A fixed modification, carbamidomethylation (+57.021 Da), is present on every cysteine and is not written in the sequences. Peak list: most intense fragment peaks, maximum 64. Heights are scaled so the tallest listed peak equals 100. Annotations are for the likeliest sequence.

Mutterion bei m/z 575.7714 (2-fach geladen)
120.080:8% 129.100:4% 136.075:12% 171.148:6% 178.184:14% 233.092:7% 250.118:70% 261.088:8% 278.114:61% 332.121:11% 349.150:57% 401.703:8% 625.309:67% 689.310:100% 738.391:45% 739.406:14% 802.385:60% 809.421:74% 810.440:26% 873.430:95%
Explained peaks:
mz,ion
120.080,imm. F
136.075,imm. Y
250.118,a2
261.088,b2-NH3
278.114,b2
332.121,b3-NH3
349.150,b3
401.703,y6^2
625.309,y5-CH4SO
689.310,y5
738.391,y6-CH4SO
802.385,y6
873.430,y7
Likeliest peptide: NYALGFYM[+15.9949]R (fairly confident, 90%)
Modified residues: oxidation on M8
Formula: C53H75N13O14S
Error: +0.5 ppm
Bond coverage: 3 of 8
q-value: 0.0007
Observed mass: 1149.528 Da

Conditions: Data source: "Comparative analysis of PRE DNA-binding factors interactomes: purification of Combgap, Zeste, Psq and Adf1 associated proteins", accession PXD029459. This one is from Drosophila melanogaster. The sample: strain: S2 cells; material: nuclear extract; extract: immunoprecipitation eluate. Proteolysis: trypsin. Spectrometer: Orbitrap Fusion Lumos.